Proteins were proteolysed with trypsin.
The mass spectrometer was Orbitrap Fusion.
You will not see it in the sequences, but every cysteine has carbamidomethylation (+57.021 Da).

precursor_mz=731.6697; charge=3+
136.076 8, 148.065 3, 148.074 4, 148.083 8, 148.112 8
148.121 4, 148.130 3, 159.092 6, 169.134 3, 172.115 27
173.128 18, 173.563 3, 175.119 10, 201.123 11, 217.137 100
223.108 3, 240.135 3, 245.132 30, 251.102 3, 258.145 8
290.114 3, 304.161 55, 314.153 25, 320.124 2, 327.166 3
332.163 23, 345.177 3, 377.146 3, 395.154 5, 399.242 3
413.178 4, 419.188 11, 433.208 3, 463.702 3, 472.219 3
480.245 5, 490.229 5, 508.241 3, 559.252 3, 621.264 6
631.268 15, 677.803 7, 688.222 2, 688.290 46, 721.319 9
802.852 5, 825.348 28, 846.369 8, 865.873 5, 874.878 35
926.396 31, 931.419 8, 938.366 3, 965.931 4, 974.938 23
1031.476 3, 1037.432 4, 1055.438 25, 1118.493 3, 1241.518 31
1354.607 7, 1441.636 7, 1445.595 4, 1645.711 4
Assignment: MLSLGSYSLWETHGPDDER
Confidence in the match: 0.99
Molecular formula: C95H141N25O33S
Precursor error: +1.3 ppm
Precursor neutral mass: 2191.987 Da
Peak identities: imm. Y at 136.076, imm. W at 159.092, int(LS-CO) at 173.128, y1 at 175.119, int(LS) at 201.123, a2 at 217.137, int(SY-CO) at 223.108, int(SLG-H2O) at 240.135, b2 at 245.132, int(SY) at 251.102, int(SLG) at 258.145, y2 at 304.161, b3-H2O at 314.153, b3 at 332.163, int(SLGS) at 345.177, int(GSYS) at 395.154, y7++ at 413.178, y3 at 419.188, y8++ at 463.702, y10++ at 621.264, y5 at 631.268, y11++ at 677.803, y6 at 688.290, y12++ at 721.319, y13++ at 802.852, y7 at 825.348, y14++ at 846.369, y15-H2O++ at 865.873, y15++ at 874.878, y8 at 926.396, y16++ at 931.419, y17-H2O++ at 965.931, y17++ at 974.938, y18++ at 1031.476, y9-H2O at 1037.432, y9 at 1055.438, y10 at 1241.518, y11 at 1354.607, y12 at 1441.636